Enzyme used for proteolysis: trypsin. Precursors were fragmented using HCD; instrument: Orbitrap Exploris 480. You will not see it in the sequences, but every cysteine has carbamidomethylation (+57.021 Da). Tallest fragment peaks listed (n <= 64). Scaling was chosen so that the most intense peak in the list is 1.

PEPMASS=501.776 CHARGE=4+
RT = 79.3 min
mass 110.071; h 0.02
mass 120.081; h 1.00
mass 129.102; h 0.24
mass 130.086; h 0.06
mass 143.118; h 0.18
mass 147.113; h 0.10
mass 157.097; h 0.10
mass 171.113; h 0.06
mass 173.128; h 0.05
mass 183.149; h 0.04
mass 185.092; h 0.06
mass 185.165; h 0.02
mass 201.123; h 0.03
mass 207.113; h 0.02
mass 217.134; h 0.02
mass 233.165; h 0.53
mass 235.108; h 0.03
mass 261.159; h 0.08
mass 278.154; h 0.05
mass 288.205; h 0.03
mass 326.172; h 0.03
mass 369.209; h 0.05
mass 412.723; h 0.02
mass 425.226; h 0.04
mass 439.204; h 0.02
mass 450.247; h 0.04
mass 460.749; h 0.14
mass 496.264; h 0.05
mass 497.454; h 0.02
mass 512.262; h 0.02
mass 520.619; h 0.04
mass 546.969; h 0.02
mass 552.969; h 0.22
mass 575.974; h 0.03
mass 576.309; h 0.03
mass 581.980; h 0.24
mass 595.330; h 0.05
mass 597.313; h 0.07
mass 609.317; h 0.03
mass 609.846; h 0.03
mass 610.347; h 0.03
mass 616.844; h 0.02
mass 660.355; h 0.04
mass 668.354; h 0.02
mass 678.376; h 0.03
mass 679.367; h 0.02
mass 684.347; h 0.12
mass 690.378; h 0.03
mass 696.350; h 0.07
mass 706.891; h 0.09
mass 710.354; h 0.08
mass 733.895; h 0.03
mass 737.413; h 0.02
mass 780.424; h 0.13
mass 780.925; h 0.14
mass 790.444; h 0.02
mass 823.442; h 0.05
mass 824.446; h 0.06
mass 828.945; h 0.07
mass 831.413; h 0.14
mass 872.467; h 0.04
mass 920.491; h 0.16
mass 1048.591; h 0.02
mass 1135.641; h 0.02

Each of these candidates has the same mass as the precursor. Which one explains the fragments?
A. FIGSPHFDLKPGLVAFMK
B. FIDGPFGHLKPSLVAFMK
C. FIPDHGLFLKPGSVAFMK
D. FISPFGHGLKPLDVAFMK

D, peptide FISPFGHGLKPLDVAFMK. Per candidate, the matched b and y ions number 11 for A, 10 for B, 10 for C and 22 for D.

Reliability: confident
Annotation: 147.11 [y1]; 278.15 [y2]; 425.23 [y3]; 496.26 [y4]; 595.33 [y5]; 710.35 [y6]; 823.44 [y7]; 920.49 [y8]; 460.75 [y8²⁺]; 1048.59 [y9]; 609.85 [y11²⁺]; 678.38 [y12²⁺]; 706.89 [y13²⁺]; 780.42 [y14²⁺]; 520.62 [y14³⁺]; 828.95 [y15²⁺]; 552.97 [y15³⁺]; 872.47 [y16²⁺]; 581.98 [y16³⁺]; 261.16 [b2]; 790.44 [b15²⁺]; 576.31 [b16³⁺]; 129.10 [y1-H2O]; 130.09 [y1-NH3]; 233.17 [a2]; 143.12 [int(GL-CO)]; 157.10 [int(SP-CO)]; 171.11 [int(GL)]; 173.13 [int(IS-CO)]; 185.09 [int(SP)]; 201.12 [int(IS)]; 326.17 [int(PLD)]; 609.32 [int(PFGHGL)]; 110.07 [immonium H]; 120.08 [immonium F]; 610.35 [y11²⁺+i]; 780.93 [y14²⁺+i]